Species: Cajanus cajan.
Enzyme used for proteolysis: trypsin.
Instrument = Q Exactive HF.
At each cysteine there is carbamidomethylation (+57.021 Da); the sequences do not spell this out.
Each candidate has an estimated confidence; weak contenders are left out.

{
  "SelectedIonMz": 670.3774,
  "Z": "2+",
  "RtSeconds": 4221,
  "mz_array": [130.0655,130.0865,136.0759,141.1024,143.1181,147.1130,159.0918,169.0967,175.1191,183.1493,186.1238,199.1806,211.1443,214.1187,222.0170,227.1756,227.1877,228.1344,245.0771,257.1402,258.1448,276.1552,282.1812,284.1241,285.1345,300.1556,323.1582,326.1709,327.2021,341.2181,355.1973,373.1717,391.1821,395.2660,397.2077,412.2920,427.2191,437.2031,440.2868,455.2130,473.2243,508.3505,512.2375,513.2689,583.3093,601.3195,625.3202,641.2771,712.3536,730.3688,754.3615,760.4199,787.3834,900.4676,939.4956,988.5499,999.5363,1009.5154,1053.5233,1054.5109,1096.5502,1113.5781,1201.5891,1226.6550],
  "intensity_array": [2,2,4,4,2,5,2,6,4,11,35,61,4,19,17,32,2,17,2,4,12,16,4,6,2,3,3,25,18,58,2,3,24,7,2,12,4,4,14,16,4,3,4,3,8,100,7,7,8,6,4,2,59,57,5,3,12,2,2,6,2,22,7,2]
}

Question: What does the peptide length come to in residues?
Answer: The peptide is 12 residues long.

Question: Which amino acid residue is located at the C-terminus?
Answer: Lysine (K)

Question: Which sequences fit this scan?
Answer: IINVLGEPIDEK
Confidence in the match: 99%
Alternative assignments: n/a

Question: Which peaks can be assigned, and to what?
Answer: 147.1130 y1, 276.1552 y2, 391.1821 y3, 601.3195 y5, 730.3688 y6, 787.3834 y7, 900.4676 y8, 999.5363 y9, 1113.5781 y10, 1226.6550 y11, 227.1756 b2, 341.2181 b3, 440.2868 b4, 130.0865 y1-NH3, 258.1448 y2-H2O, 373.1717 y3-H2O, 583.3093 y5-H2O, 712.3536 y6-H2O, 1096.5502 y10-NH3, 199.1806 a2, 412.2920 a4, 183.1493 internal PI-CO, 186.1238 internal NV-CO, 211.1443 internal PI, 214.1187 internal NV, 228.1344 internal IN, 245.0771 internal DE, 284.1241 internal GEP, 300.1556 internal LGE, 326.1709 internal PID, 327.2021 internal INV, 397.2077 internal LGEP, 455.2130 internal EPID